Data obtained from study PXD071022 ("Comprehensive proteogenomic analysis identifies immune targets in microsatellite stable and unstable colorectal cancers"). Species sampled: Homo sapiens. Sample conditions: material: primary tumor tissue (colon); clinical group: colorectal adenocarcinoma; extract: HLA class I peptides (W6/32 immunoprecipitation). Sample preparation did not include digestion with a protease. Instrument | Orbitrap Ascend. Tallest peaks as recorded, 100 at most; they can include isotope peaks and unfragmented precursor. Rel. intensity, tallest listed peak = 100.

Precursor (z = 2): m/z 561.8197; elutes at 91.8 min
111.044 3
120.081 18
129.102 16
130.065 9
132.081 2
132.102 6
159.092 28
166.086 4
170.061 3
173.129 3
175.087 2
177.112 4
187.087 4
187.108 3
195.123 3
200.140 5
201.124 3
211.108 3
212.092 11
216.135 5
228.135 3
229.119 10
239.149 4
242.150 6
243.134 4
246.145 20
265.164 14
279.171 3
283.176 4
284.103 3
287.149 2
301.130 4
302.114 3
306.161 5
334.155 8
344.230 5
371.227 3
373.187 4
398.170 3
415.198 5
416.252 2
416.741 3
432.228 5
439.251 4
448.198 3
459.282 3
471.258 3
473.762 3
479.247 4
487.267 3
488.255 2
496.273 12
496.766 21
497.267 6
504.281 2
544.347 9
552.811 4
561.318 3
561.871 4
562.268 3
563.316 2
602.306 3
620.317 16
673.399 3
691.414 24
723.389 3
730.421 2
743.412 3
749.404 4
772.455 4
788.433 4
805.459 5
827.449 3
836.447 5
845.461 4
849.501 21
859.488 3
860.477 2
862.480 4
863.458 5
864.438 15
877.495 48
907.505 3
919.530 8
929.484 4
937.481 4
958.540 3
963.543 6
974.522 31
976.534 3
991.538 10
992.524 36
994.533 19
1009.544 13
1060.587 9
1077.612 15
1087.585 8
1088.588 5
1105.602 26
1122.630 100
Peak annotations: 1122.630 (prec), 877.495 (b7), 159.092 (imm W), 691.414 (b6), 849.501 (a7), 246.145 (y2), 994.533 (y8), 120.081 (imm F), 496.273 (b8²⁺), 229.119 (y2-NH3), 991.538 (b8), 544.347 (b5), 132.102 (y1), 963.543 (a8), 415.198 (y3-NH3), 344.230 (b3), 432.228 (y3), 216.135 (b2), 439.251 (b7²⁺), 552.811 (prec-H2O²⁺), 907.505 (y7), 228.135 (y2-H2O), 448.198 (internal-FWN), 673.399 (b6-H2O), 487.267 (b8-H2O²⁺), 859.488 (b7-H2O), 976.534 (y8-H2O), 416.252 (internal-SKSI)
Candidate peptides: {"KSKSIFWNL": "almost certain"}
Modified residues: none | Molecular formula: C54H83N13O13 | Error: +1.4 ppm | Backbone bonds with an ion: 7 of 8 | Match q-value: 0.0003 | Protein: Dol-P-Glc:Glc(2)Man(9)GlcNAc(2)-PP-Dol alpha-1,2-glucosyltransferase (ALG10, Q5BKT4) | Organism: Homo sapiens | Observed mass: 1121.625 Da | Residues whose order the peaks leave open: S4-I5